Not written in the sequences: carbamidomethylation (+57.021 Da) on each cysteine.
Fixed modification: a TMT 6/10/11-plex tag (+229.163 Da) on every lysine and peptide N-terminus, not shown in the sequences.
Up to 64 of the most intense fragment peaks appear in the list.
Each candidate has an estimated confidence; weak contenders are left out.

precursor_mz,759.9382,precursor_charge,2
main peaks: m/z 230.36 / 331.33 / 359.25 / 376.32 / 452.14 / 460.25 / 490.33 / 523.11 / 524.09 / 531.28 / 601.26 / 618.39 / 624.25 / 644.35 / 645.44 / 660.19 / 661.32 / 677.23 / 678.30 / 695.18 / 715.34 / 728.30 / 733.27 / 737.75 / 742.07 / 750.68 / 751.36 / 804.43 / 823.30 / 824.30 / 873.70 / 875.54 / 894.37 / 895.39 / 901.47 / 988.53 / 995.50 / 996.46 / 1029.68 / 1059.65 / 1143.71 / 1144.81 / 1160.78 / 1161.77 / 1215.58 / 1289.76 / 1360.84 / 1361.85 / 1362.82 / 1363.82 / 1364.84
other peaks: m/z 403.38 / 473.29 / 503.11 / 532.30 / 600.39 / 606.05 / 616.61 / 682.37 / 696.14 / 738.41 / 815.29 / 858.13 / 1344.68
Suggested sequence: ETALAWQNK, 99%
Mods: only the fixed ones | Intensity explained: 56% | Cleavages seen: 8 of 8 | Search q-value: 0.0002 | Species: Paratrimastix pyriformis | Measured neutral mass: 1517.862 Da
Fragment matches: 331.33 is a1, 359.25 is b1, 376.32 is y1, 460.25 is b2, 473.29 is y2-NH3, 490.33 is y2, 531.28 is b3, 532.30 is b3 M+1, 600.39 is y3-H2O, 618.39 is y3, 644.35 is b4, 645.44 is b4 M+1, 715.34 is b5, 751.36 is precursor-H2O++, 804.43 is y4, 875.54 is y5, 901.47 is b6, 988.53 is y6, 1029.68 is b7, 1059.65 is y7, 1143.71 is b8 or y8-NH3, 1160.78 is y8, 1161.77 is y8 M+1

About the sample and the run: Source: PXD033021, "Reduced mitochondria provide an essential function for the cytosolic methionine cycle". Organism of origin: Paratrimastix pyriformis. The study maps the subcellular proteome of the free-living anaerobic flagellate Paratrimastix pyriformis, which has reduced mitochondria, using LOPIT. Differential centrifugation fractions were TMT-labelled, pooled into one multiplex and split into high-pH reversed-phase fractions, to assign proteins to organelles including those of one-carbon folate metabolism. Cleavage enzyme: trypsin. For these measurements the instrument was Orbitrap Fusion and fragmentation was done by CID. Fragment masses are of low resolution, good to about 0.5 m/z.